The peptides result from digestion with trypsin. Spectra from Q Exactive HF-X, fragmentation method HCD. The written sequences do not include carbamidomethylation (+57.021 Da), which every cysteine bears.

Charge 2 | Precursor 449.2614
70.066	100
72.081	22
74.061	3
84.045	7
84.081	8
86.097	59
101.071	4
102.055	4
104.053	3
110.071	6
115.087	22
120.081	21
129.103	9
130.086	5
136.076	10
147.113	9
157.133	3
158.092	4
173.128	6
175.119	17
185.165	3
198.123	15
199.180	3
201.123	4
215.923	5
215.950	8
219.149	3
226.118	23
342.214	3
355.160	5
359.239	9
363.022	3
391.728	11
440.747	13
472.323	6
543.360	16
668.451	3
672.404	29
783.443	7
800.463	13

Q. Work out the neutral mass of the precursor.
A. Neutral mass: 896.508 Da; formula: (m/z − 1.00728) × 2.

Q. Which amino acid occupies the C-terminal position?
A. Arginine, i.e. R.

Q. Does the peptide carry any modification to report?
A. No.

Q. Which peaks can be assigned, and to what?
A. 175.119 y_1, 359.239 y_3, 472.323 y_4, 543.360 y_5, 672.404 y_6, 800.463 y_7, 226.118 b_2, 355.160 b_3, 158.092 y_1-NH3, 342.214 y_3-NH3, 391.728 y_7-H2O++, 198.123 a_2, 440.747 prec-NH3++, 70.066 immonium P, 84.045 immonium E-H2O, 86.097 immonium L/I, 101.071 immonium Q, 102.055 immonium E

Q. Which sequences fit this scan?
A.
#1 PQEAIALR | 0.99

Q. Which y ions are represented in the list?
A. y1, y3, y4, y5, y6 and y7.